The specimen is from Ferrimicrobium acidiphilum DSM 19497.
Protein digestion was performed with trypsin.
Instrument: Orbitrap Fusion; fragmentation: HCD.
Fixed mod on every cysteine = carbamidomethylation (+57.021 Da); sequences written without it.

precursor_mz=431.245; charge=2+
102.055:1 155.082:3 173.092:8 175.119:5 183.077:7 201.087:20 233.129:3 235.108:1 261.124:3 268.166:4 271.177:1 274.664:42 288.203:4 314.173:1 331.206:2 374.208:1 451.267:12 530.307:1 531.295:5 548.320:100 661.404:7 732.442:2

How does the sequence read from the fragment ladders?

Precursor at m/z 431.245 and 2+, hence neutral mass 860.475 Da.

y-ion series, C-terminus onward, starting at 19.018 (water plus a proton):
y1 175.119: +156.101 = R
y2 288.203: +113.084 = L/I
y3 451.267: +163.064 = Y
y4 548.320: +97.053 = P
y5 661.404: +113.084 = L/I
y6 732.442: +71.038 = A
From the final y ion to the whole peptide (MH+): 129.04 = E

Reading from the N-terminal end, the b series starts at a proton (1.007):
b2 201.087: +200.080 = a mass that would fit A + E
b3 314.173: +113.086 = L/I

Match = EAIPYLR, mass (calc.) = 860.476 Da. The mass differences alone cannot distinguish L from I.

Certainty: strong, 95%
Alternative assignments: EALPYIR (very weak, 5%)
Fragment ions under the best match:
mz,ion
548.320,y4
274.664,y4++
201.087,b2
451.267,y3
173.092,a2
183.077,b2-H2O
661.404,y5
175.119,y1
531.295,y4-NH3
288.203,y2
233.129,internal-PY-CO
261.124,internal-PY
732.442,y6
331.206,y5++
271.177,y2-NH3
102.055,a1
374.208,internal-IPY
530.307,y4-H2O
314.173,b3